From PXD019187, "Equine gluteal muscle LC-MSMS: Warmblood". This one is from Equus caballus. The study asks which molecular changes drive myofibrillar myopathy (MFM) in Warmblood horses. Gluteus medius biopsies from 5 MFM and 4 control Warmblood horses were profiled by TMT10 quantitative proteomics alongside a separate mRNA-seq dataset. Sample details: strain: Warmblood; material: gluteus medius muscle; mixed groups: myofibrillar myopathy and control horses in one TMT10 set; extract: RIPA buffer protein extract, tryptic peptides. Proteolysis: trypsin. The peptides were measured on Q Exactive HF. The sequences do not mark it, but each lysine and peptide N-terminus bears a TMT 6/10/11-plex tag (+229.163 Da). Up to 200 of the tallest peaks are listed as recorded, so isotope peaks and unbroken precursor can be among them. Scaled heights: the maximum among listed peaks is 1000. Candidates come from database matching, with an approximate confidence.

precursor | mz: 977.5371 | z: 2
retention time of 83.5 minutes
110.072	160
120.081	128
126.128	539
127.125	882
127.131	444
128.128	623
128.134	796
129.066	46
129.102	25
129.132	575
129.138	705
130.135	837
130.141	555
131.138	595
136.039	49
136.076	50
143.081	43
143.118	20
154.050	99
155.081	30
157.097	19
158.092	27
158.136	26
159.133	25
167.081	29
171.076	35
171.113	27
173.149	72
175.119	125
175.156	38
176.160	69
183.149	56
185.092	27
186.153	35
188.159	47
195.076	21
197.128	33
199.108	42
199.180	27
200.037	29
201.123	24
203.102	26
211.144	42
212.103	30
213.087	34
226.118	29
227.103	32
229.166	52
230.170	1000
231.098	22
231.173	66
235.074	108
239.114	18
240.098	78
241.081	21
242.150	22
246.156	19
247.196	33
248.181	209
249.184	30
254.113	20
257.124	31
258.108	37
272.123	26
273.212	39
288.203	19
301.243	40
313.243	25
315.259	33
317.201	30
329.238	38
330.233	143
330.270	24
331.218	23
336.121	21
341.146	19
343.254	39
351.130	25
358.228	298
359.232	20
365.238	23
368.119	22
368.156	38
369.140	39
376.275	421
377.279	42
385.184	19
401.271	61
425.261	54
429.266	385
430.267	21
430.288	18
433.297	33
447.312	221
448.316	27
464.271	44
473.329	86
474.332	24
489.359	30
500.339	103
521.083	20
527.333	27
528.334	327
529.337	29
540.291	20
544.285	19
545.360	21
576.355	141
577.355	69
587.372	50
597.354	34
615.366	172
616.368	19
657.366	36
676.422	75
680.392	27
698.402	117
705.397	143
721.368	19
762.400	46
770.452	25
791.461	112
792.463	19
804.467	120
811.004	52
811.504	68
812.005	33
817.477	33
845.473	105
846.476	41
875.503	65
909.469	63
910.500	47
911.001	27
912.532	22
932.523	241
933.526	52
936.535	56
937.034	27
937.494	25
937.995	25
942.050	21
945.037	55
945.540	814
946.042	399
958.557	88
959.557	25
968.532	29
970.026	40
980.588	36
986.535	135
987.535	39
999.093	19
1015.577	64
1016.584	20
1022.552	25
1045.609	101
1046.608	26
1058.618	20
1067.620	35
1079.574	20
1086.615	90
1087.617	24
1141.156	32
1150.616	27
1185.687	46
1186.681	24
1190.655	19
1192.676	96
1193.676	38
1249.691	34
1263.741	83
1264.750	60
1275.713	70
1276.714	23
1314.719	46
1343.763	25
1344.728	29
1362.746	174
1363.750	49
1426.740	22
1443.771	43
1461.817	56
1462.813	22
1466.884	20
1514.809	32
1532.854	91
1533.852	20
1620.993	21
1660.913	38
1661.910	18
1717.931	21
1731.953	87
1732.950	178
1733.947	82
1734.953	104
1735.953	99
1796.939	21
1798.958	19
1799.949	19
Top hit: QAVSM(+15.99)FLGAVEEAK (confident)
Modifications: oxidation on M5; Calculated mass: 1953.0647 Da; Matched intensity: 73%; Cleavages seen: 13 of 13; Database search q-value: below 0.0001; Neutral mass: 1953.060 Da
Explained peaks:
120.081: F immonium
126.128: tag reporter
127.125: tag reporter
127.131: tag reporter
128.128: tag reporter
128.134: tag reporter
129.132: tag reporter
129.138: tag reporter
130.135: tag reporter
130.141: tag reporter
131.138: tag reporter
230.170: intact tag
231.173: intact tag 13C
242.150: internal LGA
330.233: a1
358.228: b1
359.232: b1 13C
376.275: y1
377.279: y1 13C
401.271: a2
429.266: b2
430.267: b2 13C
430.288: y2-NH3
447.312: y2
448.316: y2 13C
500.339: a3
528.334: b3
529.337: b3 13C
576.355: y3
577.355: y3 13C
587.372: a4
597.354: b4-H2O
615.366: b4
616.368: b4 13C
698.402: b5-CH4SO
705.397: y4
762.400: b5
804.467: y5
845.473: b6-CH4SO
846.476: b6-CH4SO 13C
875.503: y6
909.469: b6
932.523: y7
933.526: y7 13C
945.540: precursor-CH4SO++
946.042: precursor-CH4SO++ 13C
958.557: b7-CH4SO
959.557: b7-CH4SO 13C
968.532: precursor-H2O++
1015.577: b8-CH4SO
1016.584: b8-CH4SO 13C
1022.552: b7
1045.609: y8
1046.608: y8 13C
1079.574: b8
1086.615: b9-CH4SO
1087.617: b9-CH4SO 13C
1150.616: b9
1185.687: b10-CH4SO
1186.681: b10-CH4SO 13C
1192.676: y9
1193.676: y9 13C
1249.691: b10
1275.713: y10-CH4SO
1276.714: y10-CH4SO 13C
1314.719: b11-CH4SO
1362.746: y11-CH4SO
1363.750: y11-CH4SO 13C
1426.740: y11
1443.771: b12-CH4SO
1461.817: y12-CH4SO
1462.813: y12-CH4SO 13C
1514.809: b13-CH4SO
1532.854: y13-CH4SO
1533.852: y13-CH4SO 13C